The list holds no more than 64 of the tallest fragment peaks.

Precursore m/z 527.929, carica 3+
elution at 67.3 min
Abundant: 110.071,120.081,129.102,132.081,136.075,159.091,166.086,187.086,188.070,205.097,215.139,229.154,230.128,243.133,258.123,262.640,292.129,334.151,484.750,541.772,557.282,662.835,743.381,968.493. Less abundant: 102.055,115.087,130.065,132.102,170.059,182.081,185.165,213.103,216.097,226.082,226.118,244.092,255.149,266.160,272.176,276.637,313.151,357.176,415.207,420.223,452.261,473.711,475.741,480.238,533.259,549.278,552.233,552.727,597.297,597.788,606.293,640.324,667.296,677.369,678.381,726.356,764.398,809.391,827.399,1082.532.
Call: AWLENPQSVHKSW [0.99]
Calculated mass: 1580.7736 Da
Share of listed intensity explained: 62%
Bond coverage: 9 of 12
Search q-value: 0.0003
Species: Homo sapiens
Residues whose order the peaks leave open: A1-W2, P6-Q7, S8-V9
Assigned peaks: immonium E at 102.055, immonium H at 110.071, immonium W at 159.091, y1-H2O at 187.086, y1 at 205.097, int. LE-CO at 215.139, int. QS at 216.097, int. EN-H2O at 226.082, int. PQ at 226.118, a2 at 230.128, int. LE at 243.133, int. EN at 244.092, b2 at 258.123, int. HK at 266.160, y2 at 292.129, int. PQS at 313.151, int. LEN at 357.176, y3 at 420.223, int. SVHK at 452.261, y8-H2O²⁺ at 475.741, y8²⁺ at 484.750, y9-NH3²⁺ at 533.259, y9²⁺ at 541.772, int. PQSVH at 549.278, y4 at 557.282, y10²⁺ at 606.293, y11²⁺ at 662.835, int. PQSVHK at 677.369, y6-NH3 at 726.356, y6 at 743.381, y8 at 968.493, y9 at 1082.532

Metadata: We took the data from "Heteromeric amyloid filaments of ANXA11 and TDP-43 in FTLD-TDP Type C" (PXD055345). The biological material was derived from Homo sapiens. Proteolytic enzyme: chymotrypsin. Peptides were fragmented with HCD and the spectra were recorded on Q Exactive Plus.